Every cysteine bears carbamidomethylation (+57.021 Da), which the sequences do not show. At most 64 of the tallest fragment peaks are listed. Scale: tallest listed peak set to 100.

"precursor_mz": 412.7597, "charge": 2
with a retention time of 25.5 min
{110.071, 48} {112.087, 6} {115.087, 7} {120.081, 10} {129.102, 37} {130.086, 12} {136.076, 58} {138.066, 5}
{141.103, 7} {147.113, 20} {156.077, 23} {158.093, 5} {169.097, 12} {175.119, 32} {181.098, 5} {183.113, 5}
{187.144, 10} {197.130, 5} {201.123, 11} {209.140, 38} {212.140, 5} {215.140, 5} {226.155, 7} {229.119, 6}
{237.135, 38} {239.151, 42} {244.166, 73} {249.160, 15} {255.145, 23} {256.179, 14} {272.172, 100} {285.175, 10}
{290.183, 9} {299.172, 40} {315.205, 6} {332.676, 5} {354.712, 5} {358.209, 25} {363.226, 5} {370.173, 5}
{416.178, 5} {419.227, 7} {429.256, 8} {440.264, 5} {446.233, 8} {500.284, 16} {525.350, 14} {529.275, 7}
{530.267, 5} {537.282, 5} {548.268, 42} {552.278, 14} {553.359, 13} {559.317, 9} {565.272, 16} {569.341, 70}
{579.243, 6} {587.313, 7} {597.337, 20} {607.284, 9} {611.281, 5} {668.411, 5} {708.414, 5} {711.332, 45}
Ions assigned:
m/z 175.119: y1 +R
m/z 272.172: y2 +P
m/z 569.341: y5 +PSI
m/z 285.175: y5++
m/z 363.226: y6++ +R
m/z 256.179: b2 +VR
m/z 440.264: b4 +PS
m/z 158.093: y1-NH3
m/z 255.145: y2-NH3
m/z 708.414: y6-NH3
m/z 354.712: y6-NH3++
m/z 239.151: b2-NH3
m/z 112.087: immonium R-NH3
Proposed sequence: VRPSIPR, 0.95
Mods: none
Formula: C36H65N13O9
Intensity explained: 28%
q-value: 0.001

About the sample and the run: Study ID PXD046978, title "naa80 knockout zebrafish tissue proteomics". Organism(s): Danio rerio. Zebrafish carrying CRISPR knockout alleles of naa80, the actin N-terminal acetyltransferase, were used to test whether Naa80 acetylates actins in vivo. Skeletal muscle, heart and gut from wild-type, heterozygous and homozygous (two allele) adult fish were analysed by shotgun proteomics to read actin N-terminal acetylation status. Sample details: material: gut; genotype: wild type. enzyme=trypsin. The peptide ions were fragmented by HCD; the mass spectrometer was Orbitrap Exploris 480.